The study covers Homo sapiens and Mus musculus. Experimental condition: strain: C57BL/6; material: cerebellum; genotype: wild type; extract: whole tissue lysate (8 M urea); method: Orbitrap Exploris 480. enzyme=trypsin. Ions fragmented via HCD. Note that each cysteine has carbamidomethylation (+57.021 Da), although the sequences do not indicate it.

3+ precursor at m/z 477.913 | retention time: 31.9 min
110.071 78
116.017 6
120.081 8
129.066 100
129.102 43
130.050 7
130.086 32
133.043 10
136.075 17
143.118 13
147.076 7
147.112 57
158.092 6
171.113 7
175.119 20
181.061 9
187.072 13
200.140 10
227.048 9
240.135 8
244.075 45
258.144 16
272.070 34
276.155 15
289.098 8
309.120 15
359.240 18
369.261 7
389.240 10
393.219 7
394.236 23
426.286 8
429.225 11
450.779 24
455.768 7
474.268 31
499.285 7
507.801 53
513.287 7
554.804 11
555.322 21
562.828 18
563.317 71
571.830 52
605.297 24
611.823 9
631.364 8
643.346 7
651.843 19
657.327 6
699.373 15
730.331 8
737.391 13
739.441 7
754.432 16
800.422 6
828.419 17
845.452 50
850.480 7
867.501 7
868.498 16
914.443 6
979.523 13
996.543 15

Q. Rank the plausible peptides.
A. {"ECQNLRLELEK": "near certain"}

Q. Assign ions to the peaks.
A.
y1-18 129.102
y1-17 130.086
immonium C(cam) 133.043
y1 147.112
y2-18 258.144
b2-18 272.070
y2 276.155
y3 389.240
y6^2 394.236
y7^2 450.779
y8-17^2 499.285
y8^2 507.801
y9-18^2 562.828
y9-17^2 563.317
y9^2 571.830
y5 631.364
y10^2 651.843
b7 914.443

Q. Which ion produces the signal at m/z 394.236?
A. The signal at m/z 394.236 corresponds to y6^2, namely the last 6 residues (RLELEK), charge 2+.

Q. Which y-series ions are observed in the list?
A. y1, y2, y3, y5, y6, y7, y8, y9 and y10.

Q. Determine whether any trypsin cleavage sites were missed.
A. 1 missed: after R6.